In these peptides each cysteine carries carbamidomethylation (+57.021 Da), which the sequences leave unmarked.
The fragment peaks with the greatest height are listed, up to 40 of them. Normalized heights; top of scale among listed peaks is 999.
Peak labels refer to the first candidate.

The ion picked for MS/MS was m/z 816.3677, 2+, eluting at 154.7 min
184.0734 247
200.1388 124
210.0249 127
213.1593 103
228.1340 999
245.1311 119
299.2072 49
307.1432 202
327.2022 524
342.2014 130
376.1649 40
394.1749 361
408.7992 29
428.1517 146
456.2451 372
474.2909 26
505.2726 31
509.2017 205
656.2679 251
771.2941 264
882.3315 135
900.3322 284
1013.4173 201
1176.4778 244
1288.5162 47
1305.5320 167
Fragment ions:
307.14,y(2)
394.17,y(3)
509.20,y(4)
656.27,y(5)
771.29,y(6)
900.33,y(7)
1013.42,y(8)
1176.48,y(9)
1305.53,y(10)
228.13,b(2)
327.20,b(3)
456.25,b(4)
376.16,y(3)-H2O
882.33,y(7)-H2O
1288.52,y(10)-NH3
200.14,a(2)
299.21,a(3)
213.16,internal LV
342.20,internal LVE
Call: [+43.0058]-ALVEYLEDFDSCK (high, 90%)
Mods: carbamylation on the N-terminus | Molecular formula: C71H106N16O26S | Theoretical neutral mass: 1630.7185 Da | Mass error: +1.4 ppm | Explained intensity: 87% | Backbone bonds with an ion: 10 of 12 | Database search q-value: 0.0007 | Measured neutral mass: 1630.721 Da | Order not shown by the fragments: A1-L2, C12-K13

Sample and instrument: Sample: Salmo salar. Atlantic salmon were fed a fishmeal control diet or diets with soybean meal and/or Candida utilis yeast to study distal intestine responses and plasma proteome changes. Plasma from four fish per diet (fishmeal, soybean meal, soybean meal plus 200 g/kg C. utilis, fishmeal plus 200 g/kg C. utilis) was sampled after 30 days of feeding and analysed by label-free proteomics. Experimental condition: material: blood plasma. Proteolysis: trypsin. These spectra were measured on Q Exactive.